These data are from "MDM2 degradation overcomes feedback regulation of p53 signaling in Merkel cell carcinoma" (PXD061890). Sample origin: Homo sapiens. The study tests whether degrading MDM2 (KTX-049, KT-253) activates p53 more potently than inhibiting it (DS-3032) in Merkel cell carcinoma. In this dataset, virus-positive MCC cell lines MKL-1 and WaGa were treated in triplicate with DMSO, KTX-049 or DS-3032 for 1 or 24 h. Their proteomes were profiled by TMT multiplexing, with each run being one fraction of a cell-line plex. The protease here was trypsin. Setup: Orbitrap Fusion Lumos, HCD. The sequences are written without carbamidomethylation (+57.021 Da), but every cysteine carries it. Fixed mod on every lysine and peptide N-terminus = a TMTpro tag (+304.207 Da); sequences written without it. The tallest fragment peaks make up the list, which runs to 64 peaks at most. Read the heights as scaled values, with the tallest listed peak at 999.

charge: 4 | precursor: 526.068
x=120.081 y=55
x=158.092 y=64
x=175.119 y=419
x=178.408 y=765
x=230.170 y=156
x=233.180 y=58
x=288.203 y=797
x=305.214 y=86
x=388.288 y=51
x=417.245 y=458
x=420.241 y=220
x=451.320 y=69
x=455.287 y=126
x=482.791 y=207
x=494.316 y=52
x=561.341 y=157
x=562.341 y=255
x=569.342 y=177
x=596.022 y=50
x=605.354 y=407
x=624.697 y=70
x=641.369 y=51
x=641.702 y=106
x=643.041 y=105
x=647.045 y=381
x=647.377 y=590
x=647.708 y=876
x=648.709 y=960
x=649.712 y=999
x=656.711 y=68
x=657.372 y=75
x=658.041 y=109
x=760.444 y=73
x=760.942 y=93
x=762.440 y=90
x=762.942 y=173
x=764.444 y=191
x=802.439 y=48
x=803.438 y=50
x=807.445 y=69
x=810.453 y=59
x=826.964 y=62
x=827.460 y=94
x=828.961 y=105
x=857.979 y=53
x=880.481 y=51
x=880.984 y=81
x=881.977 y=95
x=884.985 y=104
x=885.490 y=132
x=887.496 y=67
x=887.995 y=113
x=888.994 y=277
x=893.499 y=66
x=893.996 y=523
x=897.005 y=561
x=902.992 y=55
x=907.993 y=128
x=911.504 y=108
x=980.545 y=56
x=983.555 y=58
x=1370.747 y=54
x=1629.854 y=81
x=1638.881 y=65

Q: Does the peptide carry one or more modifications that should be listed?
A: No modifications to list.

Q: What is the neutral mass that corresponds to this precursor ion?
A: By the relation M = (m/z − 1.00728) × 4, M is 2100.243 Da.

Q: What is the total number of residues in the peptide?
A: The peptide has 10 residues.

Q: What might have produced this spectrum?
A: DGKLDKDEIR
Reliability: 0.99

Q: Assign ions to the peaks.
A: y1-NH3 (158.092); y1 (175.119); y2 (288.203); cleaved tag (305.214); y3 (417.245); b1 (420.241); b3^2 (455.287); y5^2 (482.791); y9^3 (561.341); b7^3 (562.341); b5^2 (569.342); b8^3 (605.354)

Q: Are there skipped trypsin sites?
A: Yes: after K3 and K6 (2 in all).

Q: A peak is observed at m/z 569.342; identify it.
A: The annotation at m/z 569.342 is b5^2, which stands for the first 5 residues (DGKLD), charge 2+.